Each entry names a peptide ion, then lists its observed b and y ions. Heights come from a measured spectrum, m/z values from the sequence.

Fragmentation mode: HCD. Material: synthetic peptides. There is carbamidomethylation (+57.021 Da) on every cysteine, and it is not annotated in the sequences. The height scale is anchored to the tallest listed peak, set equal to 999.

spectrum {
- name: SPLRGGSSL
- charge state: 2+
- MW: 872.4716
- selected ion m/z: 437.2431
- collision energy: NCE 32
#Product m/z	Intensity	assignment
689.3940	999	y7
132.1019	924	y1
655.3522	923	b7
742.3842	845	b8
219.1339	534	y2
393.7271	455	y8^2
576.3100	408	y6
568.3202	369	b6
786.4468	310	y8
185.0921	211	b2
454.2773	176	b4
328.1797	138	b7^2
284.6637	104	b6^2
511.2987	38	b5
298.1761	33	b3
363.1874	31	y4
306.1660	25	y3
371.6957	17	b8^2
420.2089	15	y5
}

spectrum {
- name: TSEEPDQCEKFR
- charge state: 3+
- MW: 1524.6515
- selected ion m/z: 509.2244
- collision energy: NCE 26
#Product m/z	Intensity	assignment
540.2505	999	y8^2
669.2932	520	y10^2
712.8091	264	y11^2
189.0870	248	b2
604.7719	188	y9^2
434.2107	63	y6^2
491.7242	48	y7^2
447.1722	47	b4
318.1296	36	b3
1079.4939	35	y8
739.3556	23	y5
450.2823	21	y3
175.1190	20	y1
322.1874	19	y2
867.4141	16	y6
579.3250	10	y4
370.1814	9	y5^2
982.4411	7	y7
}

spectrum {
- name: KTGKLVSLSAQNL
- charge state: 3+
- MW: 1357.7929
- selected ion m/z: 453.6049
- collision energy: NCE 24
#Product m/z	Intensity	assignment
132.1019	999	y1
615.8563	893	y12^2
493.3057	882	b10^2
246.1448	684	y2
557.3350	639	b11^2
614.3564	459	b12^2
457.7871	436	b9^2
627.4188	275	b6
414.2711	150	b8^2
985.6041	148	b10
827.5349	127	b8
914.5670	122	b9
230.1499	118	b2
714.4509	99	b7
415.2664	96	b4
528.3504	77	b5
314.2130	73	b6^2
}